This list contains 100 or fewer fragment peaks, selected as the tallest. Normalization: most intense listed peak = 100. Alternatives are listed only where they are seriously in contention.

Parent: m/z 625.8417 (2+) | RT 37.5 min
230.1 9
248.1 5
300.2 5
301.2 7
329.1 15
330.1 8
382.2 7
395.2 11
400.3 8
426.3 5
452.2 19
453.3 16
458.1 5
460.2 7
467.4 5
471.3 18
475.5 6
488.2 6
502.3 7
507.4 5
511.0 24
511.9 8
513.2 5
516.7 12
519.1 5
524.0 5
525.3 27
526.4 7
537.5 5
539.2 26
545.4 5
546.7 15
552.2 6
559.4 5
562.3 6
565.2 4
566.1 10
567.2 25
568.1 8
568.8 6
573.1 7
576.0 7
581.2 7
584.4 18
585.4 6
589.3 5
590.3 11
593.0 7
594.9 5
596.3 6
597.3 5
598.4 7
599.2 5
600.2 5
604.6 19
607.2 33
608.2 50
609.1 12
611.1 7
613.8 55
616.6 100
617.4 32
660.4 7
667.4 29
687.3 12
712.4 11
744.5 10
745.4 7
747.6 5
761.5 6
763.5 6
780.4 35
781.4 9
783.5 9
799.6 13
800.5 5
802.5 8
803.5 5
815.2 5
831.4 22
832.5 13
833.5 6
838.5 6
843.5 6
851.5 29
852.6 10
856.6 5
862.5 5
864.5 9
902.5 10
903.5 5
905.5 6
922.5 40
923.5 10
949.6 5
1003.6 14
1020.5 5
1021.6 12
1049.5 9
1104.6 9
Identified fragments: prec-H2O++ (616.6); y9+ (922.5); y7+ (780.4); y8+ (851.5); y6+ (667.4); y5+ (539.2); y4+ (452.2); b7+ (584.4); b6+ (471.3); b4+ (329.1); y11++ (546.7); b11+ or y10-H2O+ (1003.6); b9+ (799.6); y10+ (1021.6); b8+ (712.4); y3+ (395.2); y9+ 13C (923.5); y8+ 13C (852.6); b12+ (1104.6); b3+ (230.1); b5+ (400.3); a4+ (301.2); b5-H2O+ (382.2); y9-NH3+ (905.5); b10-H2O+ (838.5); b7+ 13C (585.4); b9+ 13C (800.5); b10+ (856.6); y2+ (248.1)
Candidate peptides:
1. SAAVAAIQSGFTK (confidence 0.99)
Mods: none
Molecular formula: C55H91N15O18
Precursor error: +1.8 ppm
Cleavages seen: 11 of 12
Neutral mass: 1249.669 Da
Residues the ladder does not order: S1-A2

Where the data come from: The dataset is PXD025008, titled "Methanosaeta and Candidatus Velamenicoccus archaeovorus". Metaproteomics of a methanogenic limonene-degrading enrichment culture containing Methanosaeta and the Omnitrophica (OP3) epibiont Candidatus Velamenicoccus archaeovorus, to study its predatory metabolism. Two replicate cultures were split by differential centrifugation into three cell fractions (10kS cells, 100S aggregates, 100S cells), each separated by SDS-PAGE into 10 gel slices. Experimental condition: run type: fraction series; organism: Methanosaeta and Candidatus Velamenicoccus archaeovorus (enrichment culture); material: cells; medium: methanogenic medium with limonene as carbon source; fraction: gel slice 02. The proteins had been digested by trypsin. Data were collected with CID fragmentation on LTQ Orbitrap Velos. Low-resolution MS/MS; allow 0.5 m/z on fragment masses.